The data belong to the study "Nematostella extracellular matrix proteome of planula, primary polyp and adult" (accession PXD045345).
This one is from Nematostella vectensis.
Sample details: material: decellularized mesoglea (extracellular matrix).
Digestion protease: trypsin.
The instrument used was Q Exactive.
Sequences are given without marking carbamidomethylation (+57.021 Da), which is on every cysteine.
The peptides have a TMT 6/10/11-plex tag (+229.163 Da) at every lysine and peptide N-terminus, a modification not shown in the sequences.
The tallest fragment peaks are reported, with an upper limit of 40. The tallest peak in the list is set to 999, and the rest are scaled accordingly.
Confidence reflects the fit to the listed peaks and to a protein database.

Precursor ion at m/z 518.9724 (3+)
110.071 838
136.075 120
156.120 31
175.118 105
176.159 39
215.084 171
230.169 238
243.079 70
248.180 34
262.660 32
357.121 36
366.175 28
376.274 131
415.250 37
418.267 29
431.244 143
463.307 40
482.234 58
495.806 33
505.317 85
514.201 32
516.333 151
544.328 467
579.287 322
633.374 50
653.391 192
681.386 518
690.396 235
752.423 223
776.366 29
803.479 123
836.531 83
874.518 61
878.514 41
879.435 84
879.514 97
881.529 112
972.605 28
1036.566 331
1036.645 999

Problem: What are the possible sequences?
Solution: {"SNIHALGQEK": 0.99}

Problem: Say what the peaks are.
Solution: y(1) = 376.274 | y(2) = 505.317 | y(3) = 633.374 | y(4) = 690.396 | y(5) = 803.479 | y(6) = 874.518 | b(2) = 431.244 | b(3) = 544.328 | b(4) = 681.386 | b(5) = 752.423 | a(3) = 516.333 | a(4) = 653.391 | imm(H) = 110.071 | cleaved tag = 230.169

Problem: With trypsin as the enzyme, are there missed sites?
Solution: No missed cleavages.